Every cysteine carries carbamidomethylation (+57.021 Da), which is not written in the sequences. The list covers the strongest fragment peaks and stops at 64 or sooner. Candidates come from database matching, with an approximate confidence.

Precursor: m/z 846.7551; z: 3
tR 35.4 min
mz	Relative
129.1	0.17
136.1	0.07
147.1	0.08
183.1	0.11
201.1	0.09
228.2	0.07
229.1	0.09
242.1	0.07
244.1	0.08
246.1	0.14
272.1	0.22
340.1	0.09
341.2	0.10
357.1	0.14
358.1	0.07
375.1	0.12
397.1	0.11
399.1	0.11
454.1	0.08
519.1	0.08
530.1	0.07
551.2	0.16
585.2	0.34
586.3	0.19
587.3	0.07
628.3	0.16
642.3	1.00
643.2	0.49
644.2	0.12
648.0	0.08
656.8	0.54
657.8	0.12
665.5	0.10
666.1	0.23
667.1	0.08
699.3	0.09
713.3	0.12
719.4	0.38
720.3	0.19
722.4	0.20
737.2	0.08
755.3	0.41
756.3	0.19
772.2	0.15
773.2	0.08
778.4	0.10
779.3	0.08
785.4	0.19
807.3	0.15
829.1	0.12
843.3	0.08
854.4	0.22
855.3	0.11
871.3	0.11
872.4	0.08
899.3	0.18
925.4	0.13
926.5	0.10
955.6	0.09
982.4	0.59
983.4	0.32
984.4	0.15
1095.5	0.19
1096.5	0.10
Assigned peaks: Imm-Y 136.1, y1 147.1, y2-18 228.2, y2 246.1, y3-18 357.1, y3 375.1, b5 519.1, y5 585.2, b12-18^2 628.3, y6 642.3, y6 isotope 643.2, b6-18 648.0, b13-18^2 656.8, b6 666.1, b6 isotope 667.1, b14-18^2 713.3, y15^2 719.4, b14^2 722.4, y7 755.3, y7 isotope 756.3, b16^2 807.3, b7 829.1, b17^2 843.3, y8 854.4, y9 925.4, y9 isotope 926.5, y10 982.4, y10 isotope 983.4, y11 1095.5, y11 isotope 1096.5
Best candidate: CDGSVM(ox)YSQGATGLIGAVLGPIEVK (99%)
PTMs: oxidation on M6
Formula: C109H180N28O37S2
Explained intensity: 64%
Backbone bonds with an ion: 14 of 24
Measured neutral mass: 2537.243 Da
Order not fixed by the main ion series: C1-V5, S8-G10, A11-L14, P21-I22

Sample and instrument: Organisms in this study: Drosophila melanogaster and Homo sapiens. Nuclear extracts, anti-FLAG agarose immunoprecipitation, S-Trap digestion with trypsin; nanoLC-MS/MS on C18 PepMap column, Orbitrap Fusion, positive mode top-speed DDA with ion-trap CID MS/MS, label free. The digestion used trypsin. Acquisition instrument: Orbitrap Fusion. Fragment m/z values are accurate only to about 0.5.